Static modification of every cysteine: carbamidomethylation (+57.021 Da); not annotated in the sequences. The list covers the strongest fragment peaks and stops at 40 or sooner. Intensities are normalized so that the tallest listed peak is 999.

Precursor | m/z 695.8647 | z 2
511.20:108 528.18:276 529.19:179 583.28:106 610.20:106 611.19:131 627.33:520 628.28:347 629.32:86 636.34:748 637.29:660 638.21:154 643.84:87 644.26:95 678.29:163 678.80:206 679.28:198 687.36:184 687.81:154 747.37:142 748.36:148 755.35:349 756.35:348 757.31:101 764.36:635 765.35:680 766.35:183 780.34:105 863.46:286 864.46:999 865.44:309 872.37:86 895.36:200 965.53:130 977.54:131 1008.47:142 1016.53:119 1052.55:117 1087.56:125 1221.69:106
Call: AVDELVQPYAGTK, probability 0.90
Precursor error: +0.6 ppm
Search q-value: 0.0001
Order not fixed by the main ion series: A1-L5, P8-K13
Labelled peaks:
b5	528.18
b6	627.33
y6	636.34
y7-NH3	747.37
b7	755.35
y7	764.36
y8	863.46
y10-H2O	1087.56

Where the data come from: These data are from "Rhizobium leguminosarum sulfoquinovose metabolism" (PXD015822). The biological material was derived from Rhizobium cf. leguminosarum. The study examines how Rhizobium leguminosarum metabolises sulfoquinovose by comparing whole-cell proteomes of cultures grown with and without sulfoquinovose. Five biological replicates per growth condition were analysed by label-free quantification. Whole-cell lysates in SDS buffer, acetone precipitation, urea/thiourea resuspension, TCEP reduction, chloroacetamide alkylation, overnight trypsin digestion, C18 StageTip cleanup; label-free DDA on LTQ Orbitrap Elite. Cleavage enzyme: trypsin. These are CID spectra acquired on LTQ Orbitrap Elite. MS2 resolution: low (0.5 m/z tolerance).